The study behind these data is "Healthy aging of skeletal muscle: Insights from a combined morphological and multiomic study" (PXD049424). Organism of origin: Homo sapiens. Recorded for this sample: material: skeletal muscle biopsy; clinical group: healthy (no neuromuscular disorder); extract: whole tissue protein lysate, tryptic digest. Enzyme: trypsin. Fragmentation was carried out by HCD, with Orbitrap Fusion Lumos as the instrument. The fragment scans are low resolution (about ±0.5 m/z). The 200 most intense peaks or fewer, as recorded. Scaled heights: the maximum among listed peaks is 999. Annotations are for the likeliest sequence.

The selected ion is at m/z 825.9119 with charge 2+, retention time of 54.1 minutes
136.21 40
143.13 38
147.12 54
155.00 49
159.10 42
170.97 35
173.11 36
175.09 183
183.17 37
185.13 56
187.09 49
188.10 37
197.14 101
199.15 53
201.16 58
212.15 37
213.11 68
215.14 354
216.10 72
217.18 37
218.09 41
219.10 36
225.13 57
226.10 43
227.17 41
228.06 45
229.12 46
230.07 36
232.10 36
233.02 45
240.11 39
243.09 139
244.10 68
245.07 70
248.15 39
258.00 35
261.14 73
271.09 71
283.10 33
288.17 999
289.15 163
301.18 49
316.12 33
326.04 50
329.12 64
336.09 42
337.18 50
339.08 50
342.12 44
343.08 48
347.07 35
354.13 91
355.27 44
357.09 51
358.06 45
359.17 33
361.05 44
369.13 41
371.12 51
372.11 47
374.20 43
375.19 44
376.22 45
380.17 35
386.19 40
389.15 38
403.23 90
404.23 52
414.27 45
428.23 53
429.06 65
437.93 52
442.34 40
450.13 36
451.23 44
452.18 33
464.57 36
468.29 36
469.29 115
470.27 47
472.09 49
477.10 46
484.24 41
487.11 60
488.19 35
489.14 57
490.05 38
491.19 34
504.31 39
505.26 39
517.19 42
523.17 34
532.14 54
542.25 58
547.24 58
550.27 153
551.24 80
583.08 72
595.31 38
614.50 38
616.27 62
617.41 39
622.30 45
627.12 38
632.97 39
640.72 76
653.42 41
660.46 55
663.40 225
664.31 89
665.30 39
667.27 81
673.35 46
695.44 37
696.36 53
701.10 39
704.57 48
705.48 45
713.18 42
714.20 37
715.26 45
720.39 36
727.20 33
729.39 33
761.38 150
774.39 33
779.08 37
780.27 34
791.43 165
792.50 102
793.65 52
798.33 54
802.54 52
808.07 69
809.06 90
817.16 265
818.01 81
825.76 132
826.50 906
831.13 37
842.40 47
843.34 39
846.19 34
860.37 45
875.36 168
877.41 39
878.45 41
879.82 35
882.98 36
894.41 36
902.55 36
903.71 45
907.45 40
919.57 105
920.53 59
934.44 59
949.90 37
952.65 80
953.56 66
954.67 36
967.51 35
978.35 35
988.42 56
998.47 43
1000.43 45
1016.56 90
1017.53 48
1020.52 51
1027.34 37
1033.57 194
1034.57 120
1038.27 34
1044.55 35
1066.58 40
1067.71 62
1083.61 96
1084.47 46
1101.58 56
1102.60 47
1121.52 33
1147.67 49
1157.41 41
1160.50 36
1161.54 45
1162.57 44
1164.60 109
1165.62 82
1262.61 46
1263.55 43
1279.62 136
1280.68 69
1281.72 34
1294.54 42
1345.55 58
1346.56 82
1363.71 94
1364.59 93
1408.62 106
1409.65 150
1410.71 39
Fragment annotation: y1 = 175.09 | a2 = 215.14 | b2-H2O = 225.13 | b2 = 243.09 | y2 = 288.17 | b3-H2O = 354.13 | y3-NH3 = 386.19 | y3 = 403.23 | b4-H2O = 469.29 | b4-H2O isotope = 470.27 | b4 = 487.11 | y4 = 550.27 | y5 = 663.40 | y5 isotope = 664.31 | b6-NH3 = 715.26 | y12(2+) = 761.38 | y6 = 791.43 | y6 isotope = 792.50 | precursor-H2O(2+) = 817.16 | b7 = 860.37 | y7 = 919.57 | y7 isotope = 920.53 | b8 = 988.42 | y8-NH3 = 1016.56 | y8-NH3 isotope = 1017.53 | y8 = 1033.57 | y8 isotope = 1034.57 | b9 = 1101.58 | b9 isotope = 1102.60 | y9 = 1164.60 | y9 isotope = 1165.62 | y10-NH3 = 1262.61 | y10-NH3 isotope = 1263.55 | y10 = 1279.62 | y10 isotope = 1280.68 | b11-H2O = 1345.55 | b11-NH3 = 1346.56 | b11 = 1363.71 | b11 isotope = 1364.59 | y11 = 1408.62
Peptide candidates:
  ELEDMNQKLFDLR - 99%
Modified residues: none; Formula: C71H115N19O24S; Theoretical neutral mass: 1649.8083 Da; Matched intensity: 37%; Cleavages seen: 12 of 12; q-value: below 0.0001; Taxon: Homo sapiens; Stretches of unproven order: none